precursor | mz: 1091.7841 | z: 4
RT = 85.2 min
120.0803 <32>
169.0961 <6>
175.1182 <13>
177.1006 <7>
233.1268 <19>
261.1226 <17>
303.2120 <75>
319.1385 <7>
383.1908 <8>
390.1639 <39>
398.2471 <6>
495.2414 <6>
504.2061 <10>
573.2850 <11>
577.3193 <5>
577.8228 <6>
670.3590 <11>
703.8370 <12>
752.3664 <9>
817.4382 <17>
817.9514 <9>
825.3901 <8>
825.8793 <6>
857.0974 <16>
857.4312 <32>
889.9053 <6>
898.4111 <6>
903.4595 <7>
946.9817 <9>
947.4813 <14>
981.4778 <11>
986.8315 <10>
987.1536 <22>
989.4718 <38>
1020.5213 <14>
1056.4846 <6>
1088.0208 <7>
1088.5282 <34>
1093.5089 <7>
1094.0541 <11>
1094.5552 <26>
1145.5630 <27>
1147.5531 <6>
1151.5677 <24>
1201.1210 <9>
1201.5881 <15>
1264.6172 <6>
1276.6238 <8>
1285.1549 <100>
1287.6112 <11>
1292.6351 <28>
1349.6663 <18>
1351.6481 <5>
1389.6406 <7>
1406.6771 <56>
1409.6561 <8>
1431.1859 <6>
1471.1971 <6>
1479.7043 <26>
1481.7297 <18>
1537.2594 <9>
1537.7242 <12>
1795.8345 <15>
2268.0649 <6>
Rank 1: RLQSGQFGDVGFNPYEPAVDFFSGDVMIHPVTNRPADKR, probability 99%
Modified residues: none
Monoisotopic mass: 4363.1233 Da
Precursor error: -3.7 ppm
Matched intensity: 85%
Bonds covered: 21 of 38
Source protein: Ribosome biogenesis protein BOP1 (BOP1, Q14137)
Neutral mass: 4363.107 Da
Residues whose order the peaks leave open: R1-Q3, S4-Q6, G8-D9, P17-A18, G24-I28, P30-D37
Peaks accounted for: 1285.15 is y23++, 303.21 is y2+, 1406.68 is b13+, 390.16 is internal PYE, 989.47 is b9+, 1088.53 is b10+, 120.08 is imm. F, 857.43 is b8-NH3+, 1292.64 is b12+, 1145.56 is b11+, 1479.70 is y26++, 1094.56 is y19++ iso1, 1151.57 is y20++, 233.13 is internal PY-CO, 1349.67 is y24++, 261.12 is internal PY, 817.44 is b7+, 857.10 is y23+++, 1795.83 is b16+, 947.48 is y17++ iso1, 1020.52 is y18++, 175.12 is y1+, 1537.72 is b28++, 703.84 is b13++, 1094.05 is y19++, 573.29 is b11++, 670.36 is b6+, 986.83 is y26+++, 504.21 is internal NPYE, 752.37 is b14++, 946.98 is y17++, 1201.12 is y21++, 825.39 is b15-NH3++, 383.19 is internal PAVD, 1276.62 is y23-NH3++, 319.14 is internal GFN, 903.46 is y16++, 1389.64 is b13-NH3+, 898.41 is b16++, 1431.19 is y25++, 889.91 is b16-NH3++, 398.25 is b3+, 495.24 is b9++, 169.10 is internal PA, 1471.20 is y26-NH3++, 577.82 is y10++ iso1, 577.32 is y10++

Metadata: Origin (species): Homo sapiens. The sample: extract: whole proteome; method: triplex SILAC (light/medium/heavy), basic reversed-phase fractionation, Q Exactive; silac mix: light lenalidomide 1 uM, medium lenalidomide 10 uM, heavy DMSO; fraction: 23. The protease used was trypsin. Method used for fragmentation: HCD.